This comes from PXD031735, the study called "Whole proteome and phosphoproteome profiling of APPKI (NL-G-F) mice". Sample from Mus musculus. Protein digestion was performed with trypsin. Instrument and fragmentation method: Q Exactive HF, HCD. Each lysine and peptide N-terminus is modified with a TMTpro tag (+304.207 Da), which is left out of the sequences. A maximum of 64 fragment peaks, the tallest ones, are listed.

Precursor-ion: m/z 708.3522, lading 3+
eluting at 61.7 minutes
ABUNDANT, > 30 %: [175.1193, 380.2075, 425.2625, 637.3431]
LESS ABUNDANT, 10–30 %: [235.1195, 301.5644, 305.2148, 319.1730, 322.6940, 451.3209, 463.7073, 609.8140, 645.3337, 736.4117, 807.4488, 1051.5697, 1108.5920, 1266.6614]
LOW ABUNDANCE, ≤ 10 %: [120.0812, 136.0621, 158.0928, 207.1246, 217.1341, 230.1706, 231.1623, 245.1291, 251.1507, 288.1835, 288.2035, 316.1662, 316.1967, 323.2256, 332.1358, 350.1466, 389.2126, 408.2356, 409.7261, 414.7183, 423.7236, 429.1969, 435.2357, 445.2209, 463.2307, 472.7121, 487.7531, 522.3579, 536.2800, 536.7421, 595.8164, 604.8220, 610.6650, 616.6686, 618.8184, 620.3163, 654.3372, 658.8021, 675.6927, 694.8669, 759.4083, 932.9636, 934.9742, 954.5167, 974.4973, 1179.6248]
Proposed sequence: RNS(+79.97)DSAGPFAVPDHLR
Conf.: 99%
Lower-ranked matches: n/a
Elemental formula: C82[13C]7H141N26[15N]2O30P | Precursor error: +3.1 ppm | Share of listed intensity explained: 74% | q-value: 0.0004 | Protein match: E3 ubiquitin-protein ligase TTC3 (Ttc3, O88196) | Position in protein: 1058-1073 | Organism: Mus musculus
Fragment ions:
120.08 → imm(F)
158.09 → y1-NH3
175.12 → y1
217.13 → int PF-CO
231.16 → b1^2
245.13 → int PF
251.15 → int HL
288.18 → b2^2
288.20 → y2
305.21 → whole tag
316.17 → int PFA
319.17 → y5^2
322.69 → b3-H3PO4^2
350.15 → int PDH
380.21 → b4-H3PO4^2
408.24 → y3-NH3
423.72 → b5-H3PO4^2
425.26 → y3
429.20 → b4^2
463.23 → int PDHL
463.71 → b5-H2O^2
472.71 → b5^2
487.75 → b7-H3PO4^2
536.28 → b8-H3PO4^2
536.74 → b7^2
609.81 → b9-H3PO4^2
620.32 → y5-NH3
637.34 → y5
645.33 → b10-H3PO4^2
658.80 → b9^2
675.69 → parent-H3PO4^3
694.87 → b11-H3PO4^2
736.41 → y6
759.41 → b4-H3PO4
807.45 → y7
954.52 → y8
974.50 → b7-H3PO4
1051.57 → y9
1108.59 → y10
1179.62 → y11
1266.66 → y12